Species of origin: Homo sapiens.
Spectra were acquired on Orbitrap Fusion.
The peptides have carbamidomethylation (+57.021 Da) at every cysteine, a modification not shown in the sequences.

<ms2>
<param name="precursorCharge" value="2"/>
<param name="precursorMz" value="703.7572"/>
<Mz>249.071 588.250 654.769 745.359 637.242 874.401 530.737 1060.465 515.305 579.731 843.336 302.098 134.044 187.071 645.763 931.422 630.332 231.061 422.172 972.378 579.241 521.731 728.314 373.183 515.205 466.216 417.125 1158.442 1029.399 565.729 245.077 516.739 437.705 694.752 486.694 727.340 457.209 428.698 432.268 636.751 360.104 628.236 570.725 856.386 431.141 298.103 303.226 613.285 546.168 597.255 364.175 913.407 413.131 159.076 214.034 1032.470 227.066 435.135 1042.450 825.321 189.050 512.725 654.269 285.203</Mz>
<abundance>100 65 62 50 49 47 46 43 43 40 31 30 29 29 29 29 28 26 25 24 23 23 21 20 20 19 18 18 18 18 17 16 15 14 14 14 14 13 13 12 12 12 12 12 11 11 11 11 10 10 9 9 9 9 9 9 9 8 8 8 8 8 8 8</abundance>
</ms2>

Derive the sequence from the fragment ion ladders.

The 2+ precursor ion, m/z 703.7572, has neutral mass 1405.500 Da.

From the C-terminus, the y series, with water plus one proton (19.018) as its origin:
y1 134.044: +115.026 = D
y2 249.071: +115.027 = D
y? 435.135: +186.064 = a gap that could be W, or A + D, or E + G
Final y -> MH+: 971.37 = a gap (residues unknown)

b series, N-terminal residue first, counted from a proton (1.007):
b? 303.226: +302.219 = a gap (residues unknown)
b? 432.268: +129.042 = E
b? 613.285: +181.017 = T(+79.97)
b? 728.314: +115.029 = D
b? 843.336: +115.022 = D
b? 972.378: +129.042 = E
b? 1029.399: +57.021 = G
b? 1158.442: +129.043 = E
Difference between MH+ less water and the last b ion: 230.05 = a mass that would fit D + D

Partial sequence: [gap 302.219]ET(+79.97)DDEGEDD.

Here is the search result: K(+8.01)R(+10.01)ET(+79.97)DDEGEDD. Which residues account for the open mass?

302.219: K(+8.01)R(+10.01), 302.219 by calculation
Whole peptide: calculated 1405.500 Da, measured 1405.500.

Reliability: 0.99
Peaks accounted for:
134.044,y1
159.076,internal-EG-CO
187.071,internal-EG
227.066,internal-DE-H2O
231.061,y2-H2O
245.077,internal-DE
249.071,y2
302.098,internal-DEG
303.226,b2
360.104,y3-H2O
373.183,b6-H3PO4 2+
417.125,y4-H2O
422.172,b6 2+
431.141,internal-DEGE
432.268,b3
435.135,y4
437.705,b7-H3PO4 2+
466.216,b8-H3PO4 2+
486.694,b7 2+
515.205,b8 2+
515.305,b4-H3PO4
530.737,b9-H3PO4 2+
546.168,y5-H2O
570.725,b9-H2O 2+
588.250,b10-H3PO4 2+
613.285,b4
628.236,b10-H2O 2+
630.332,b5-H3PO4
637.242,b10 2+
654.769,precursor-H3PO4 2+
694.752,precursor-H2O 2+
728.314,b5
745.359,b6-H3PO4
825.321,b6-H2O
843.336,b6
874.401,b7-H3PO4
931.422,b8-H3PO4
972.378,b7
1029.399,b8
1060.465,b9-H3PO4
1158.442,b9